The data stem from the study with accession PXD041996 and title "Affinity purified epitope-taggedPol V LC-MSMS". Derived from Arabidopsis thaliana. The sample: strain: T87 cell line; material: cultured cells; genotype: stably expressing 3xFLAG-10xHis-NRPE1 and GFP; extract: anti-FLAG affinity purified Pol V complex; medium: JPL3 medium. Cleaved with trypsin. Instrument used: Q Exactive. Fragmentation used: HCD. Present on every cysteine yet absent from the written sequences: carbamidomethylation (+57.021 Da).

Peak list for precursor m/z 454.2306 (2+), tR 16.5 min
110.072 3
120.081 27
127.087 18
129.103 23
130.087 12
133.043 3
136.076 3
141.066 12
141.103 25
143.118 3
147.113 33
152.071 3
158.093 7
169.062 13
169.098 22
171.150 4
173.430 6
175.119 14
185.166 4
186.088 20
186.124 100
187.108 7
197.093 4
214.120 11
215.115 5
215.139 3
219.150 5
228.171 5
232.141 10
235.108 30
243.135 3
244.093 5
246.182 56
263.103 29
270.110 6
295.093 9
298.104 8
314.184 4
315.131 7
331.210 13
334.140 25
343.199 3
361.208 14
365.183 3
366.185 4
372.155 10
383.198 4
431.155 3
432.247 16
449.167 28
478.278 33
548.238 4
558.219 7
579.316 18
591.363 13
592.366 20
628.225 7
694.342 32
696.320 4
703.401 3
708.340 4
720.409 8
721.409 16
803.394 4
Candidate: NVDFADVK [high, 99%]
Elemental formula: C40H62N10O14 | Precursor error: +2.1 ppm | Bonds covered: 6 of 7 | Observed mass: 906.447 Da | Peptide ends: one end was not made by the enzyme | Residues whose order the peaks leave open: N1-V2
Fragment assignments: 186.124 = a(2) | 246.182 = y(2) | 147.113 = y(1) | 694.342 = y(6) | 449.167 = internal DFAD | 120.081 = imm F | 334.140 = internal DFA | 129.103 = y(1)-H2O | 579.316 = y(5) | 432.247 = y(4) | 361.208 = y(3) | 130.087 = y(1)-NH3 | 214.120 = b(2) | 228.171 = y(2)-H2O | 197.093 = b(2)-NH3 | 343.199 = y(3)-H2O